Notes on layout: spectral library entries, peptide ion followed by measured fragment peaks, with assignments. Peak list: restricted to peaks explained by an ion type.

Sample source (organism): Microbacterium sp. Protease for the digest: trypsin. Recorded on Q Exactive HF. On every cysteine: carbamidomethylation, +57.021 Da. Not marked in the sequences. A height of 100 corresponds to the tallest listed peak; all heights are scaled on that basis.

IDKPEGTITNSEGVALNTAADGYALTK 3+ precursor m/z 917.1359
1625.828:9 b16; 1512.757:19 b15; 1442.717:13 b14 isotope
1441.708:13 b14; 1342.648:32 b13; 1325.634:10 b13-NH3
1308.679:52 y13; 1291.659:17 y13-NH3; 1290.672:10 y13-H2O
1285.629:15 b12; 1237.641:49 y12; 1220.620:17 y12-NH3
1219.625:6 y12-H2O; 1156.571:11 b11; 1124.559:100 y11
1107.539:34 y11-NH3; 1106.549:28 y11-H2O; 1069.546:14 b10
1010.515:62 y10; 992.511:6 y10-H2O; 955.508:11 b9
909.467:82 y9; 854.463:19 b8; 838.431:70 y8
767.392:42 y7; 741.380:16 b7; 652.366:57 y6
432.283:34 y4; 361.243:22 y3; 299.172:10 int ALN
274.103:13 int SEG; 248.161:36 y2; 244.130:25 int DK
228.135:18 int LN; 216.097:38 int TN; 198.088:9 int TN-H2O
Conf.: secure

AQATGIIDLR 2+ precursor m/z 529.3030
858.504:59 y8; 840.493:5 y8-H2O; 787.467:28 y7
686.421:21 y6; 629.395:6 y5; 516.314:10 y4
403.227:5 y3; 288.203:75 y2; 271.139:12 b3
229.118:15 int ID; 201.123:18 int ID-CO; 200.103:75 b2
183.076:44 b2-NH3; 175.119:29 y1; 173.092:5 int AT
172.108:7 a2; 155.081:7 int AT-H2O; 101.071:6 immonium Q
86.097:100 immonium L/I; 84.045:6 immonium Q-NH3
Conf.: secure